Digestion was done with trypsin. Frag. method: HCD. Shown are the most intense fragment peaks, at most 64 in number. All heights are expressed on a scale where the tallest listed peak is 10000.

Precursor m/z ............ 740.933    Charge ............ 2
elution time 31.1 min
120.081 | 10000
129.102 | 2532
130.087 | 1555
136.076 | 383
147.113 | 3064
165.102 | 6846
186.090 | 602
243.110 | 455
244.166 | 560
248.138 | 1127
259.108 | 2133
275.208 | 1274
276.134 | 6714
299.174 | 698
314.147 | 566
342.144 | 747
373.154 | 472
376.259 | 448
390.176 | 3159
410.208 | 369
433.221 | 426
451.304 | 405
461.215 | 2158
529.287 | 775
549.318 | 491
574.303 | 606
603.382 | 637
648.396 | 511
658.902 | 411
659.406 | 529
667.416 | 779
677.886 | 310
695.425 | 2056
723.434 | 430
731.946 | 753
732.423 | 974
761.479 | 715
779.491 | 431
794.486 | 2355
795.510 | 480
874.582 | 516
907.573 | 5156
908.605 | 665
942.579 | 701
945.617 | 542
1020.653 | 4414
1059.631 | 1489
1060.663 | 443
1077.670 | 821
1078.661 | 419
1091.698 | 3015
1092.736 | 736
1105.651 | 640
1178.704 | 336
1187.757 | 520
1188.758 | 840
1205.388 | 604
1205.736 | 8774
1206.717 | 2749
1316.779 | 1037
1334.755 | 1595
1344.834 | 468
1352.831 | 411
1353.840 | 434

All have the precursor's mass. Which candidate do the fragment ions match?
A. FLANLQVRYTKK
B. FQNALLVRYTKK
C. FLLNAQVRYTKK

Candidate B: FQNALLVRYTKK. Matched b and y ions: 6 for A, 15 for B and 6 for C.

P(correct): 0.99
Peaks accounted for:
120.081 → imm F
129.102 → y1-H2O
130.087 → y1-NH3
136.076 → imm Y
147.113 → y1
243.110 → internal QN
248.138 → a2
259.108 → b2-NH3
275.208 → y2
276.134 → b2
314.147 → internal QNA
373.154 → b3-NH3
376.259 → y3
390.176 → b3
433.221 → a4
461.215 → b4
549.318 → internal RYTK
574.303 → b5
603.382 → y10++
695.425 → y5
732.423 → precursor-NH3++
794.486 → y6
907.573 → y7
1020.653 → y8
1091.698 → y9
1205.736 → y10
1316.779 → y11-NH3
1334.755 → b11